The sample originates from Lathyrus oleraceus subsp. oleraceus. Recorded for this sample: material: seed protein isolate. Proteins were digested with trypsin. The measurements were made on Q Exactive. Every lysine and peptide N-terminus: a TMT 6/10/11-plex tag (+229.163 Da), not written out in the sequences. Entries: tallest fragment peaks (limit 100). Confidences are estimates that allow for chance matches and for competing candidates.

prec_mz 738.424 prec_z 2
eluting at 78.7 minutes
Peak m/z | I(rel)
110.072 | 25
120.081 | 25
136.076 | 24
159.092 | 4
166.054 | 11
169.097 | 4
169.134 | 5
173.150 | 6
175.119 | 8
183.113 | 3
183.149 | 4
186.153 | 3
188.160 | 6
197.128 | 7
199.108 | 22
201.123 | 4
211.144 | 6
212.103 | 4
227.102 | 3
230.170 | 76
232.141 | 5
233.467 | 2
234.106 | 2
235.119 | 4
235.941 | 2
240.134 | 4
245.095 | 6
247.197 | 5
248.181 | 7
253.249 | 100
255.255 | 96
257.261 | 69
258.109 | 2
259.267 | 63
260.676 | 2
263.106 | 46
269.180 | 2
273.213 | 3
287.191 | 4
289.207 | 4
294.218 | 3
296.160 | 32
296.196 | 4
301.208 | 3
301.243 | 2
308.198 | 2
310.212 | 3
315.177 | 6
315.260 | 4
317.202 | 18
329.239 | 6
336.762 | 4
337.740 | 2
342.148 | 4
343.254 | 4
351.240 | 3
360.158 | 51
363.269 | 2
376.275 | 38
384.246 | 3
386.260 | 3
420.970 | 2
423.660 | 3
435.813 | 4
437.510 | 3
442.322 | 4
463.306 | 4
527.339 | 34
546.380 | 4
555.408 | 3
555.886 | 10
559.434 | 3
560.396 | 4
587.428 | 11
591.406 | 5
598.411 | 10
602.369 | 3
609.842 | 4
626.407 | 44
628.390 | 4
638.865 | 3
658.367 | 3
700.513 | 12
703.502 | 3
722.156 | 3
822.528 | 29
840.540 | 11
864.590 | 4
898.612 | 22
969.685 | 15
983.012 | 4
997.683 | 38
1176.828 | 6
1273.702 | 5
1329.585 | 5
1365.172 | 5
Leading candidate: SPIVITYLPPM[Oxidation]
Assignment confidence: 99%
Chemical formula: C67[13C]4H115N12[15N]O18S
Calculated monoisotopic mass: 1474.8308 Da
Matched intensity: 36%
Backbone bonds with an ion: 7 of 10
Source protein: Subtilisin-like protease SBT1.3 (KIW84_065493, A0A9D5AAG4)
Protein's organism: Pisum sativum
Precursor neutral mass: 1474.833 Da
Order taken from the database: P2-I3, I5-T6, Y7-L8
Fragment matches: {"136.076": "Imm-Y", "166.054": "y1", "199.108": "y2-CH4SO", "230.170": "tag ion", "245.095": "y2-H2O", "263.106": "y2", "289.207": "a1", "296.160": "y3-CH4SO", "308.198": "int LPP", "310.212": "int PIV", "317.202": "b1", "342.148": "y3-H2O", "360.158": "y3", "386.260": "a2", "527.339": "b3", "598.411": "a4", "626.407": "b4", "822.528": "b6-H2O", "840.540": "b6"}